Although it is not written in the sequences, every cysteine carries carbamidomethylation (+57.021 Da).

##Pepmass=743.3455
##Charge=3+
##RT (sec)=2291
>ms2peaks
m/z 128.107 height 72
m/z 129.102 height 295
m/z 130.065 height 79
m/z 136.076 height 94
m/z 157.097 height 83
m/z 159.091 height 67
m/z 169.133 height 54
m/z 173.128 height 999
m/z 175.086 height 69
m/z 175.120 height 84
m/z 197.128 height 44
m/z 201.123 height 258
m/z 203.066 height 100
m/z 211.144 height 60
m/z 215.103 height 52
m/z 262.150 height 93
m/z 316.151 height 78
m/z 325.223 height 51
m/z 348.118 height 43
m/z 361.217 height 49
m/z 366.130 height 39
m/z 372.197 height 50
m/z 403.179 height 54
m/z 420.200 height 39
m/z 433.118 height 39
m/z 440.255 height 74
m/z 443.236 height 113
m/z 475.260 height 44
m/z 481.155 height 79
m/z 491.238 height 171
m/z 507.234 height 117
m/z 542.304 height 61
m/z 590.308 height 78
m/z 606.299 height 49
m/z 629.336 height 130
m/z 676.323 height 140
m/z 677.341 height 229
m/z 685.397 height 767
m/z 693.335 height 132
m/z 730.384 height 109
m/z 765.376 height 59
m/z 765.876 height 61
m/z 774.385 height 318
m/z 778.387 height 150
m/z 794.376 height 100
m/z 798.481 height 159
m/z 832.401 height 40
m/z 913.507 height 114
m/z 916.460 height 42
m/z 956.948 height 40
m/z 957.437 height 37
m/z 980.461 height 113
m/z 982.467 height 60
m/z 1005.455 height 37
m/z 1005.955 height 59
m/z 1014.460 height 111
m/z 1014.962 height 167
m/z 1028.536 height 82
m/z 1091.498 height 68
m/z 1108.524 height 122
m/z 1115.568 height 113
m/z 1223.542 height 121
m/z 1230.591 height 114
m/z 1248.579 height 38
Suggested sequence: TVDSYDPVKDQWTSVANM(ox)R
Estimated probability: 90%
Other contenders: TVDSYDPVKDQW(ox)TSVANMR [5%]
Molecular formula: C95H146N26O34S | Theoretical neutral mass: 2227.0215 Da | Precursor error: -3.1 ppm | Protein: Kelch-like protein 2 (KLHL2, O95198) | Species: Homo sapiens
Assigned peaks, assuming the first:
m/z 173.128: a2
m/z 774.385: y13++
m/z 201.123: b2
m/z 1014.962: y17++ iso1
m/z 676.323: y11++
m/z 693.335: y6
m/z 629.336: y6-CH4SO
m/z 1108.524: y9
m/z 1223.542: y10
m/z 507.234: y4
m/z 443.236: y4-CH4SO
m/z 980.461: y8
m/z 1014.460: y17++
m/z 730.384: y7-CH4SO
m/z 203.066: int DS
m/z 794.376: y7
m/z 136.076: imm(Y)
m/z 175.120: y1
m/z 481.155: int DSYD
m/z 316.151: b3
m/z 1091.498: y9-NH3
m/z 159.091: imm(W)
m/z 765.876: y13-NH3++
m/z 542.304: y5-CH4SO
m/z 1005.955: y17-NH3++
m/z 765.376: y13-H2O++
m/z 403.179: b4
m/z 169.133: int PV-CO
m/z 215.103: int VD
m/z 325.223: int PVK
m/z 372.197: y3-CH4SO
m/z 606.299: y5
m/z 197.128: int PV
m/z 348.118: int DSY-H2O
m/z 916.460: y8-CH4SO
m/z 956.948: y16++
m/z 366.130: int DSY
m/z 1248.579: b11
m/z 1005.455: y17-H2O++

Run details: The sample was sourced from Homo sapiens. The proteins were cleaved with trypsin. These are HCD spectra.